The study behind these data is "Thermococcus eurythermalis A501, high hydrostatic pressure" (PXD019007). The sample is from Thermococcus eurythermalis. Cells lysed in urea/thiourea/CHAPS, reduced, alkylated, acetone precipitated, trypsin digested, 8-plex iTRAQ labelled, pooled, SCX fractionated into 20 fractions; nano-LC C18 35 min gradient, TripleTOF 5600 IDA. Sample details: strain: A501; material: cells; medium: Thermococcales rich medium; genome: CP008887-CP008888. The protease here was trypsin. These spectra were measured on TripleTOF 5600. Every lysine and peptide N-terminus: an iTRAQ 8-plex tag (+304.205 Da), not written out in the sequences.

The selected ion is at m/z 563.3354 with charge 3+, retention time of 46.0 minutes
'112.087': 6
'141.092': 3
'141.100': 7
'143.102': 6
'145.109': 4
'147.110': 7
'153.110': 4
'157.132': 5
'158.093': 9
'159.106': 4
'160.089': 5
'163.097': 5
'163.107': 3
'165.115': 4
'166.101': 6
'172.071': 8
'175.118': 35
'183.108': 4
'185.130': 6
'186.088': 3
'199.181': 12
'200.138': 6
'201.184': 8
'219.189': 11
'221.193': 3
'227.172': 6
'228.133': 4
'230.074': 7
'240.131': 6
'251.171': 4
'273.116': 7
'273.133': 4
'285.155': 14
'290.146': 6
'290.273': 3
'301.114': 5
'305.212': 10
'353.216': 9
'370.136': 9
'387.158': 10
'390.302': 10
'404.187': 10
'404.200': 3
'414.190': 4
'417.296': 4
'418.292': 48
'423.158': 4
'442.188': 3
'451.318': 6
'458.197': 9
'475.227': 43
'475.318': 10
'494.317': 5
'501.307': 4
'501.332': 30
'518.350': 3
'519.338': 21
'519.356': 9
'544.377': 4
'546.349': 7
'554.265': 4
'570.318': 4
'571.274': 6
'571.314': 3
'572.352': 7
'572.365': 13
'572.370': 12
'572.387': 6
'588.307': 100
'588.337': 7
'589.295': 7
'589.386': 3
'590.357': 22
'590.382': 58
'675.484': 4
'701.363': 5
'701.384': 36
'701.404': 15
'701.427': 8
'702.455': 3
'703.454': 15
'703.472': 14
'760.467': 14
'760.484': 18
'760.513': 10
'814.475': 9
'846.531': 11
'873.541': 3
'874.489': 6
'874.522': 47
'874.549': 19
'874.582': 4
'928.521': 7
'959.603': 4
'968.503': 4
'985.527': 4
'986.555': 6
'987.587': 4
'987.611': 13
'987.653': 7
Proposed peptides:
- LTALGNLILANDR (99%)
Modifications: only the fixed ones
Molecular formula: C67[13C]7H130N21[15N]O22
Monoisotopic mass: 1686.9935 Da
Backbone bonds with an ion: 12 of 12
Species: Thermococcus eurythermalis
Measured neutral mass: 1686.984 Da
Fragment matches: 112.087 is imm R-17 | 157.132 is int AL-28 | 158.093 is y1-17 | 172.071 is int GN | 175.118 is y1 | 185.130 is int AL | 186.088 is int AN | 199.181 is int LI-28 | 200.138 is int NL-28 | 227.172 is int LI | 228.133 is int NL | 230.074 is int ND | 273.116 is y2-17 | 285.155 is int LGN | 290.146 is y2 | 301.114 is int AND | 305.212 is cleaved tag | 387.158 is y3-17 | 390.302 is a1 | 404.187 is y3 | 418.292 is b1 | 458.197 is y4-17 | 475.227 is y4 | 501.332 is b2-18 | 519.338 is b2 | 571.274 is y5-17 | 572.370 is b3-18 | 588.307 is y5 | 590.382 is b3 | 701.404 is y6 | 703.472 is b4 | 760.484 is b5 | 814.475 is y7 | 846.531 is a6 | 874.522 is b6 | 928.521 is y8 | 968.503 is y9-17 | 985.527 is y9 | 987.611 is b7